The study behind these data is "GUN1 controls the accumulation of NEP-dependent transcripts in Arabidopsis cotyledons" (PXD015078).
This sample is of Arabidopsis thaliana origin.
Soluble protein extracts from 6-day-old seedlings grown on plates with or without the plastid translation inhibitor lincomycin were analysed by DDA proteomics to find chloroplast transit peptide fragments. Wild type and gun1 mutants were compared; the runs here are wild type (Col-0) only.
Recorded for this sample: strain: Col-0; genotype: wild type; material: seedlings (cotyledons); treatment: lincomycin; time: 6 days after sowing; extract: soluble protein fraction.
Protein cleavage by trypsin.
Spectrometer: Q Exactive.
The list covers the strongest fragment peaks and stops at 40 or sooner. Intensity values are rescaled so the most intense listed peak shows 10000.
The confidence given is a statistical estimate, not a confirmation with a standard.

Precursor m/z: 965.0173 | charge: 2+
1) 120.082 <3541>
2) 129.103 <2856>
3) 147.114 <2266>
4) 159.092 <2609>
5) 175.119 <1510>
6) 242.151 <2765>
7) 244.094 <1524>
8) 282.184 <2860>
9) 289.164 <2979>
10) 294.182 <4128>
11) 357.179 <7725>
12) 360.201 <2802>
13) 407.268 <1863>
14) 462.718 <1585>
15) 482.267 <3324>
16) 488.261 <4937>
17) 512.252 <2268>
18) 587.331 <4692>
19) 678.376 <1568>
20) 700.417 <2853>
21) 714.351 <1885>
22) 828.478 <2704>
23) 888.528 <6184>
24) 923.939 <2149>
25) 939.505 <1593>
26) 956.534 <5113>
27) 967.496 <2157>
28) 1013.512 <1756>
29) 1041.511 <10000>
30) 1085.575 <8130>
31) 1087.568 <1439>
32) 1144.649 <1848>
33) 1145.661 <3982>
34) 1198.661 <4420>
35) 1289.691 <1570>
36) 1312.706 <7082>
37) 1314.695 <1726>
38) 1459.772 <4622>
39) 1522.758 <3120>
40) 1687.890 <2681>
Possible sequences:
- LQDLFNLEQQIVQAGGR: high, 99%
Modified residues: none
Elemental formula: C84H137N25O27
Monoisotopic mass: 1928.0116 Da
Precursor error: +4.4 ppm
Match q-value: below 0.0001
Protein match: Histidine-containing phosphotransfer protein 3 (AHP3, Q9SAZ5)
Protein positions: 133-149
Explained peaks:
175.119 → y(1)
289.164 → y(3)
360.201 → y(4)
488.261 → y(5)
587.331 → y(6)
700.417 → y(7)
828.478 → y(8)
956.534 → y(9)
1085.575 → y(10)
1198.661 → y(11)
1312.706 → y(12)
1459.772 → y(13)
1687.890 → y(15)
242.151 → b(2)
357.179 → b(3)
939.505 → y(9)-NH3
714.351 → b(6)-NH3
244.094 → internal QD
120.082 → immonium F